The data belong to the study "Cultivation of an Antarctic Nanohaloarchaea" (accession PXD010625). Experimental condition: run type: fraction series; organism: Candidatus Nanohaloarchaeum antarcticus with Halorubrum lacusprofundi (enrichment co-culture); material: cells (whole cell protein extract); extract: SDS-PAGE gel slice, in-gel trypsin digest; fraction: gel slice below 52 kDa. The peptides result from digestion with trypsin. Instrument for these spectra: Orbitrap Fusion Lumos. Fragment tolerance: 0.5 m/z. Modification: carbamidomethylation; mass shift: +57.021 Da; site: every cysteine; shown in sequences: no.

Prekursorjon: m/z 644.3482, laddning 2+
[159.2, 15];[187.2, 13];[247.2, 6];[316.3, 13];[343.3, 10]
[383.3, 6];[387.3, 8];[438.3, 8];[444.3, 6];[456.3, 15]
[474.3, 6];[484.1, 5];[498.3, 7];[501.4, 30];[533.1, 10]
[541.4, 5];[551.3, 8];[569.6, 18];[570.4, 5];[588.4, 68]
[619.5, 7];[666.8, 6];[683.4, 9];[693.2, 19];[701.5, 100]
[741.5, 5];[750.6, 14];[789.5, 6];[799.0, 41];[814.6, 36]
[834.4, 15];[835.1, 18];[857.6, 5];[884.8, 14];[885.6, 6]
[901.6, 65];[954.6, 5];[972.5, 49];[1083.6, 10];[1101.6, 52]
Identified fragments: 343.3 -> y3 +PAR, 444.3 -> y4 +T, 501.4 -> y5 +G, 588.4 -> y6 +S, 701.5 -> y7 +L, 814.6 -> y8 +I, 901.6 -> y9 +S, 972.5 -> y10 +A, 1101.6 -> y11 +E, 551.3 -> y11 2+, 187.2 -> b2 +SV, 316.3 -> b3 +E, 387.3 -> b4 +A, 474.3 -> b5 +S, 683.4 -> y7-H2O, 954.6 -> y10-H2O, 1083.6 -> y11-H2O, 456.3 -> b5-H2O, 159.2 -> a2
ID: SVEASILSGTPAR
Assignment confidence: confident, 99%
Modified residues: none
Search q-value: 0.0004
Precursor neutral mass: 1286.682 Da